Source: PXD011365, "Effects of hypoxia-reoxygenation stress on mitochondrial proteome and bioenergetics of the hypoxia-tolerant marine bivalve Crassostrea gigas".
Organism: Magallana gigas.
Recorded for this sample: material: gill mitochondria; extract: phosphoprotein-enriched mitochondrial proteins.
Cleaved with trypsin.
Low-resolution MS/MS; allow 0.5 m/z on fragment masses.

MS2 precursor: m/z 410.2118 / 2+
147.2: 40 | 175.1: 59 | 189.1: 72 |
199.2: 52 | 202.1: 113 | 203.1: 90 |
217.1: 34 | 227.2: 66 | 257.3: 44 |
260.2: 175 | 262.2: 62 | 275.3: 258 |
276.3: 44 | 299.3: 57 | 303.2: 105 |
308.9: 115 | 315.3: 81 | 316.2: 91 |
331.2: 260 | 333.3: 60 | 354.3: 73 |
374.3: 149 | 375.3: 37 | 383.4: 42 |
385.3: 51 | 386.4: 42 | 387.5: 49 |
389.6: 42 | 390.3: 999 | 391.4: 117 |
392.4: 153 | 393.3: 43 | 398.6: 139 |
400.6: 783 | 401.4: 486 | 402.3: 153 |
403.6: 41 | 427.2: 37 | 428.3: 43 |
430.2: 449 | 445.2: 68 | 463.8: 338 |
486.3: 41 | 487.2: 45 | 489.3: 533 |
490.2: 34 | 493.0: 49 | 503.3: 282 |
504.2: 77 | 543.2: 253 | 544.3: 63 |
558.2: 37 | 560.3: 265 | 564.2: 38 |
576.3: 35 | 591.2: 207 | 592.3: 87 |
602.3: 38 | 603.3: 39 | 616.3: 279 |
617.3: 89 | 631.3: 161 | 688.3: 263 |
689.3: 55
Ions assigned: y1 (175.1); b2 (189.1); b3 (260.2); y2 (262.2); y7++ or y3-NH3 (316.2); b4 (331.2); y3 (333.3); y4 (390.3); y4 13C (391.4); b5 (430.2); b6 (487.2); y5 (489.3); y5 13C (490.2); b7 (558.2); y6 (560.3); y7 (631.3); y8 (688.3); y8 13C (689.3)
Match: MGAAVGASR [secure, 99%]
Modifications: none; Formula: C32H58N12O11S; Monoisotopic mass: 818.4069 Da; Precursor error: +2.7 ppm; Intensity explained: 41%; Bonds covered: 8 of 8; Source protein: Electron transfer flavoprotein subunit alpha (A0A8W8HS69); Organism: Magallana gigas; Measured neutral mass: 818.409 Da; Order taken from the database: none